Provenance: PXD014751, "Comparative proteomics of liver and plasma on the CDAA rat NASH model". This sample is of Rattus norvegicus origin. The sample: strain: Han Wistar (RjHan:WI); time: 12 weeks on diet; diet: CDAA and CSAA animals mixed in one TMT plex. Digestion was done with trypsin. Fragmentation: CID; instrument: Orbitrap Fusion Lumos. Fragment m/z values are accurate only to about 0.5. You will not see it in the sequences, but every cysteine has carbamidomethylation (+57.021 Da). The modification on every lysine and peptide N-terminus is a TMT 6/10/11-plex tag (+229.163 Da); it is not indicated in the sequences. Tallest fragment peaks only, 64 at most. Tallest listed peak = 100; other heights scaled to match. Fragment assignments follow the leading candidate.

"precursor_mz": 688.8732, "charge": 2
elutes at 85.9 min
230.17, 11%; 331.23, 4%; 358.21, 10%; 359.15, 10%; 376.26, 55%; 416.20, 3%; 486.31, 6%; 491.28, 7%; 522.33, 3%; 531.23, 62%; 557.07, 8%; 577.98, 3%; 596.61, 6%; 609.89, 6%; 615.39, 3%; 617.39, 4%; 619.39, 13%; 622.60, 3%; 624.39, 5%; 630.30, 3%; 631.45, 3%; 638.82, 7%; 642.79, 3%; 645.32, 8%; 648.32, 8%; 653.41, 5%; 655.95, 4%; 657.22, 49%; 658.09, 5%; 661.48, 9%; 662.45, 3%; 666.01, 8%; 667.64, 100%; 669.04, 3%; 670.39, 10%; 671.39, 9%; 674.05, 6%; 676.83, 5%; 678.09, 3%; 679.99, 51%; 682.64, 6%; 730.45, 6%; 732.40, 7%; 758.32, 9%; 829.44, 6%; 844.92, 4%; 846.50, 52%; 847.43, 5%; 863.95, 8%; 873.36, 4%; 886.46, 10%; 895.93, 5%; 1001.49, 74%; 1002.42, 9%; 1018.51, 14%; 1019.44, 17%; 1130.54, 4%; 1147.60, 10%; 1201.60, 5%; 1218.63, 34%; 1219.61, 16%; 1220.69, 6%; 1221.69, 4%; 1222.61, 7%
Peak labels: y1 +K = 376.26; y2 +D = 491.28; y3 +Q = 619.39; y4 +I = 732.40; y5 +N = 846.50; y7 +GD = 1018.51; b2 +EG = 416.20; b3 +D = 531.23; b4 +N = 645.32; b5 +I = 758.32; b6 +Q = 886.46; b7 +D = 1001.49; y5-NH3 = 829.44; a1 = 331.23; a4 = 617.39; a5 = 730.45; y1-H2O or y4-H2O++ = 358.21; parent-H2O++ = 679.99; y5 M+1 = 847.43; b7 M+1 = 1002.42
Proposed peptides:
1. EGDNIQDK (99%)
PTMs: only the fixed ones; Molecular formula: C52[13C]8H99N13[15N]2O21; Calculated mass: 1375.7349 Da; Precursor mass error: -2.2 ppm; Backbone bonds with an ion: 7 of 7; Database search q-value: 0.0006; Protein match: Staphylococcal nuclease domain-containing protein 1 (Snd1, Q66X93); Location: 378-385; Species: Rattus norvegicus; Neutral mass: 1375.732 Da; Termini: one end was not made by the enzyme